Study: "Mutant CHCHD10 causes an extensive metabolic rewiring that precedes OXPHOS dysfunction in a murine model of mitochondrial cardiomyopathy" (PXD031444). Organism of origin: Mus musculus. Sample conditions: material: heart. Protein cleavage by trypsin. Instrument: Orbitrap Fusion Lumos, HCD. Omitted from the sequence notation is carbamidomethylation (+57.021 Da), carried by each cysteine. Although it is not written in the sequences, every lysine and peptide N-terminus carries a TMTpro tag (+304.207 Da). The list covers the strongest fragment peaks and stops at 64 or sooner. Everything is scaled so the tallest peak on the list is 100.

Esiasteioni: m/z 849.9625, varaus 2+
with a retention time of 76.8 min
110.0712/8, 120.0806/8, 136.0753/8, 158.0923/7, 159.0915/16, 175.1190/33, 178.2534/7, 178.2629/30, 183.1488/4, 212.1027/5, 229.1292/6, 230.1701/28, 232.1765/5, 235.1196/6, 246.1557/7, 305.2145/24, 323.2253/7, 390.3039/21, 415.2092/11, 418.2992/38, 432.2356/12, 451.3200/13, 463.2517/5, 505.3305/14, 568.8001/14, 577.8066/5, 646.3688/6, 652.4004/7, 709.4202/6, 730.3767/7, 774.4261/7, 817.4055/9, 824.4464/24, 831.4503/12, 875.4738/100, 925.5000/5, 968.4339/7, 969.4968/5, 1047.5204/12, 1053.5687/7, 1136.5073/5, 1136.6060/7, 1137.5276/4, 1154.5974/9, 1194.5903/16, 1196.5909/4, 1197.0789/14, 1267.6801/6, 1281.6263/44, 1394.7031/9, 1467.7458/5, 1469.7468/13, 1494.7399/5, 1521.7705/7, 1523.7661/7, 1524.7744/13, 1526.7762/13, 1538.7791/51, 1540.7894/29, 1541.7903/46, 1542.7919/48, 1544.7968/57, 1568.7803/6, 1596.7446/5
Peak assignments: 175.1190 = y(1); 246.1557 = y(2); 432.2356 = y(3); 646.3688 = y(5); 774.4261 = y(6); 875.4738 = y(7); 1047.5204 = y(9); 1194.5903 = y(10); 1281.6263 = y(11); 418.2992 = b(1); 505.3305 = b(2); 652.4004 = b(3); 709.4202 = b(4); 824.4464 = b(5); 925.5000 = b(6); 1154.5974 = b(8); 1267.6801 = b(9); 158.0923 = y(1)-NH3; 229.1292 = y(2)-NH3; 415.2092 = y(3)-NH3; 390.3039 = a(1); 120.0806 = imm F; 159.0915 = imm W; 305.2145 = whole tag
Peptide candidates: {"LSFGDTQTIWAR": 0.99}
Modifications: only the fixed ones | Elemental formula: C71[13C]7H120N18[15N]2O22 | Theoretical neutral mass: 1697.9062 Da | Precursor error: +2.5 ppm | Bond coverage: 11 of 11